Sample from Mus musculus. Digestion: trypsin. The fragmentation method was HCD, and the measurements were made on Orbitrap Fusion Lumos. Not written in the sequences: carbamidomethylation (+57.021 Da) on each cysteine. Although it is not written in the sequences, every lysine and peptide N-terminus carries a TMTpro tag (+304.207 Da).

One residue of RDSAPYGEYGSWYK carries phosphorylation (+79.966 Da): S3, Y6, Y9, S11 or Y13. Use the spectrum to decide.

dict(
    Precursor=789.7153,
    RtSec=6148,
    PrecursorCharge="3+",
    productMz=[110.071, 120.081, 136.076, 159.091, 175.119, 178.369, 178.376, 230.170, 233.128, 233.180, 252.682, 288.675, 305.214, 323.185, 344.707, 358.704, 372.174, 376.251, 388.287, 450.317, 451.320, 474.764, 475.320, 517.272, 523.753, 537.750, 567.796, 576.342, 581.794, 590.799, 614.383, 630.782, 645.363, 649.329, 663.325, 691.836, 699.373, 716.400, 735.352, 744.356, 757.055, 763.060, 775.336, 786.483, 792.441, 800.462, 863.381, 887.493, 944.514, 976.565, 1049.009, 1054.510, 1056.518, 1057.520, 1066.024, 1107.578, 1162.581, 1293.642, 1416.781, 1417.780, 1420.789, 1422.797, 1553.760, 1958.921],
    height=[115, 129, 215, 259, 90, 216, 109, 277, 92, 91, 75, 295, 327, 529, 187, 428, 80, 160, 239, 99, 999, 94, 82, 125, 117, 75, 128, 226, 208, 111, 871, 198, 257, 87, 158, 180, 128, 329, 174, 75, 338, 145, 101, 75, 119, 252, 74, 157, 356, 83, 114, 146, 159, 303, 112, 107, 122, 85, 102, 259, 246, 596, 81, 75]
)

S3 is the modified position, so the peptide reads RDS(+79.97)APYGEYGSWYK. Ion evidence (b3++ at 372.174 and y10 at 1553.760) fits S3, not Y6. Placement on S3 fits b8++ at 630.782, y6 at 1107.578 and y8 at 1293.642; placement on Y9 does not. Take b8++ at 630.782, y4 at 887.493 and y5 at 944.514: this evidence fits S3 and not S11.

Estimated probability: 0.99
Ions assigned: 136.076: imm Y; 159.091: imm W; 288.675: b2++; 305.214: tag ion; 323.185: b3-H3PO4++; 358.704: b4-H3PO4++; 372.174: b3++; 451.320: y1; 517.272: b7-H3PO4++; 537.750: b6++; 576.342: b2; 581.794: b8-H3PO4++; 614.383: y2; 630.782: b8++; 645.363: b3-H3PO4; 663.325: b9-H3PO4++; 691.836: b10-H3PO4++; 716.400: b4-H3PO4; 735.352: b11-H3PO4++; 757.055: precursor-H3PO4+++; 775.336: b11-H2O++; 800.462: y3; 887.493: y4; 944.514: y5; 1107.578: y6; 1162.581: b8-H3PO4; 1293.642: y8; 1553.760: y10